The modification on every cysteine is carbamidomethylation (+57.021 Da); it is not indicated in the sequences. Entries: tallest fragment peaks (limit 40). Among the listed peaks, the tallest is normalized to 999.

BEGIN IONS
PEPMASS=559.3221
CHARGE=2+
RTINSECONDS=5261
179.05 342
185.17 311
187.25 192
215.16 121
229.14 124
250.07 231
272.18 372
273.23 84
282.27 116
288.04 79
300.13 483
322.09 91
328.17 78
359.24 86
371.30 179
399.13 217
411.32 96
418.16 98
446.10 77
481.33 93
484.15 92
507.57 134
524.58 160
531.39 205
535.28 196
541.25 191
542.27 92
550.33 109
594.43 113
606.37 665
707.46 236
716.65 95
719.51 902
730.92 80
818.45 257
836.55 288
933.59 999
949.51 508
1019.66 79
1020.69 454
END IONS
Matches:
1. ALDVLANVFR (99%)
Calculated mass: 1116.6291 Da
Mass error: +0.5 ppm
Cleavages seen: 6 of 9
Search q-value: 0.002
Cleavage: one end was not made by the enzyme
Order taken from the database: A1-L2, N7-V8, F9-R10
Fragment assignments:
b2 185.17
a3 272.18
b3-H2O 282.27
b3 300.13
y2 322.09
a4 371.30
b4 399.13
y4 535.28
precursor-H2O 2+ 550.33
y5 606.37
y6 719.51
y7 818.45
y8 933.59

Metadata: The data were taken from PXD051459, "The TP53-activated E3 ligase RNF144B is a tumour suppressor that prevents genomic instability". Species of origin: Mus musculus. Recorded for this sample: material: oncogene-expressing (E1A, HRas G12V) mouse embryonic fibroblasts; genotype: Rnf144b knockdown (shRNA); medium: DMEM with 10% FBS. Protein cleavage by trypsin. Acquisition details: instrument Orbitrap Eclipse, fragmentation HCD. The fragment scans are low resolution (about ±0.5 m/z).